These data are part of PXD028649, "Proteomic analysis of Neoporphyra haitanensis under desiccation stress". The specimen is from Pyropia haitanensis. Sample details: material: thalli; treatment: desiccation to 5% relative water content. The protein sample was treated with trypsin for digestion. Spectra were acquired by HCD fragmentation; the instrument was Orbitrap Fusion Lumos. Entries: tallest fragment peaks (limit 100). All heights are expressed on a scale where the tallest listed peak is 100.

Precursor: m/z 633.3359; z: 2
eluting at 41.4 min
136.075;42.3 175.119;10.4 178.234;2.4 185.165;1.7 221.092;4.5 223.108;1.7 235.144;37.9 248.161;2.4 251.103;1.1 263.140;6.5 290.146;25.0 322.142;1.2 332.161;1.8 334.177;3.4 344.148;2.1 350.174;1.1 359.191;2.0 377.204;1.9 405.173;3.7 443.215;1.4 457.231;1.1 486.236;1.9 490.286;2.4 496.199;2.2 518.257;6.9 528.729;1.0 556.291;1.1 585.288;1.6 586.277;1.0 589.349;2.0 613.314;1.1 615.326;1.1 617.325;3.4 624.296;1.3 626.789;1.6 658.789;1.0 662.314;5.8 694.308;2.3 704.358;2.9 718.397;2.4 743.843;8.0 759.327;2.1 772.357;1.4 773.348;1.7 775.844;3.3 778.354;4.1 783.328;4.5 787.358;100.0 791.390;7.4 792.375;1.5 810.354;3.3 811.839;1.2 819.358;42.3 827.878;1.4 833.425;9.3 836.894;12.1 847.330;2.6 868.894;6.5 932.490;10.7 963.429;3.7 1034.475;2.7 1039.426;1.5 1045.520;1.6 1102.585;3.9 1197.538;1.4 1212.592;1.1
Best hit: YGIVDEVIETK
Confidence in the match: very high, 99%
Modifications: none
Precursor mass error: +1.7 ppm
Cleavages seen: 9 of 10
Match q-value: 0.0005
What each peak is: 248.161 y2, 377.204 y3, 490.286 y4, 589.349 y5, 718.397 y6, 833.425 y7, 932.490 y8, 1102.585 y10, 221.092 b2, 334.177 b3, 359.191 y3-18, 136.075 imm(Y)